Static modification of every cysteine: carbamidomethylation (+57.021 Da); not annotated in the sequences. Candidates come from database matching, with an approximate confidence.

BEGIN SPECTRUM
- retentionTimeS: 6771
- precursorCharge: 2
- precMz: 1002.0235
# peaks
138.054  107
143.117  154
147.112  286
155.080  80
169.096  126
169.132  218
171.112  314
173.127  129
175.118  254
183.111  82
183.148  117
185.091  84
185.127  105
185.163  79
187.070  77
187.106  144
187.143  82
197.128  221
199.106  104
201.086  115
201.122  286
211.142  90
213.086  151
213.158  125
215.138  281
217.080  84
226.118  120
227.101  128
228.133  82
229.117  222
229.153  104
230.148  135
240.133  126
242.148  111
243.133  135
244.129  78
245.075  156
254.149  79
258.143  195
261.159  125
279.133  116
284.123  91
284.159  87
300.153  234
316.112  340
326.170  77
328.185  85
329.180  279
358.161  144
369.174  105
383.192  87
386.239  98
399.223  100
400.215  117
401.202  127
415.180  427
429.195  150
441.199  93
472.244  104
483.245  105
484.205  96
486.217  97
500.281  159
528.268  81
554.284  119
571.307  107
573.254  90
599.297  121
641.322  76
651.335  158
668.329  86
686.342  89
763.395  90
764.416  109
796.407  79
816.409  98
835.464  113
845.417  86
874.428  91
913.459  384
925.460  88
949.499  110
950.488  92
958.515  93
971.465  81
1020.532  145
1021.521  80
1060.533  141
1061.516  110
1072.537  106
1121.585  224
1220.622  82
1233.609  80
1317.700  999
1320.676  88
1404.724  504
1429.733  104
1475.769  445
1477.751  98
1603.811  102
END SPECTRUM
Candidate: VAEDIASPVTANAIQ(+0.98)Q(+0.98)FVK [high, 95%]
Modifications: deamidation on Q15 and deamidation on Q16 | Chemical formula: C89H143N21O31 | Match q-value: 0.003 | Measured neutral mass: 2002.032 Da | Order not fixed by the main ion series: V1-A2, P8-V9, Q15-V18
Peak assignments: {"147.112": "y1", "651.335": "y5", "764.416": "y6", "835.464": "y7", "949.499": "y8", "1020.532": "y9", "1121.585": "y10", "1317.700": "y12", "1404.724": "y13", "1475.769": "y14", "171.112": "b2", "300.153": "b3", "415.180": "b4", "528.268": "b5", "599.297": "b6", "686.342": "b7", "229.153": "y2-17", "668.329": "b7-18", "143.117": "a2", "571.307": "a6", "284.159": "internal SPV", "316.112": "internal AED", "358.161": "internal EDI", "429.195": "internal AEDI"}

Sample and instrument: The protein sample was treated with trypsin for digestion. Data were collected with HCD fragmentation on Q Exactive Plus.